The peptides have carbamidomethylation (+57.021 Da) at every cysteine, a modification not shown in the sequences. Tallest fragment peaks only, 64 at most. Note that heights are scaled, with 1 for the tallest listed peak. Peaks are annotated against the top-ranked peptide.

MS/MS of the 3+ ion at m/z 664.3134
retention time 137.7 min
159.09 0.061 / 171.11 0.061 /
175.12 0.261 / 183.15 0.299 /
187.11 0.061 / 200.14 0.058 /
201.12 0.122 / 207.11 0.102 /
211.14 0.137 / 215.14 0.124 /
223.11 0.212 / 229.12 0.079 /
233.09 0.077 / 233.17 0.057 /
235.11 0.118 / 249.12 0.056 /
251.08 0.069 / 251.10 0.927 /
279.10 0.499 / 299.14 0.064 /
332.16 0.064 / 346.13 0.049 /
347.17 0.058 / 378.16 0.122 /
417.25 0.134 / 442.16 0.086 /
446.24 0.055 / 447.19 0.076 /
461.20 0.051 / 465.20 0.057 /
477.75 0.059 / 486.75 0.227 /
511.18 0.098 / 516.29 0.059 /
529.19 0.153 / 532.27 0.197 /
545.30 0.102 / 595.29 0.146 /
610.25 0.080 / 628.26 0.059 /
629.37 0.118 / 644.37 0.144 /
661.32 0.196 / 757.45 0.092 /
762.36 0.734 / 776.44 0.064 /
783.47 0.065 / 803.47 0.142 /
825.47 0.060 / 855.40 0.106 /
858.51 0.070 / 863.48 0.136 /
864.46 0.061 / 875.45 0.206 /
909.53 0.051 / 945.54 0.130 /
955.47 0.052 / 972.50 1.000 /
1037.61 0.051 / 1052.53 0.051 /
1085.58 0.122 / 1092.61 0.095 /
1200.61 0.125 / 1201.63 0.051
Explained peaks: {"y1": 175.12, "int(LP-CO)": 183.15, "int(VS)": 187.11, "int(DL-CO)": 201.12, "int(LP)": 211.14, "int(IT)": 215.14, "int(DL)": 229.12, "a2": 251.10, "b2": 279.10, "b3": 378.16, "y3": 417.25, "int(YYD)": 442.16, "b4-H2O": 447.19, "b4": 465.20, "y8-H2O++": 477.75, "y8++": 486.75, "int(SYYD)": 529.19, "y4": 532.27, "b5-H2O": 610.25, "b5": 628.26, "y5": 661.32, "y6": 762.36, "y7": 875.45, "y8-NH3": 955.47, "y8": 972.50, "y9": 1085.58, "y10": 1200.61}
Sequences that fit:
1. DYVSYYDLPITEDLER [very high]
Molecular formula: C90H131N19O32
Explained intensity: 67%
Cleavages seen: 13 of 15
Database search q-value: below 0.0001
Protein: Uncharacterized protein aq_616 (aq_616, O66868)
Protein's organism: Aquifex aeolicus

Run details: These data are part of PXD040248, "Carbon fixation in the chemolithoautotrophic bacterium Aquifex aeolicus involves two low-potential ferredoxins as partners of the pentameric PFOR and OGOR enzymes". Sampled organism(s): Aquifex aeolicus. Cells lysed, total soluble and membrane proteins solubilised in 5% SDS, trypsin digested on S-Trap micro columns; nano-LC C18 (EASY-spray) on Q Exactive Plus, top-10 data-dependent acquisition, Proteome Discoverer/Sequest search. Digestion of the proteins employed trypsin. Ions fragmented via HCD.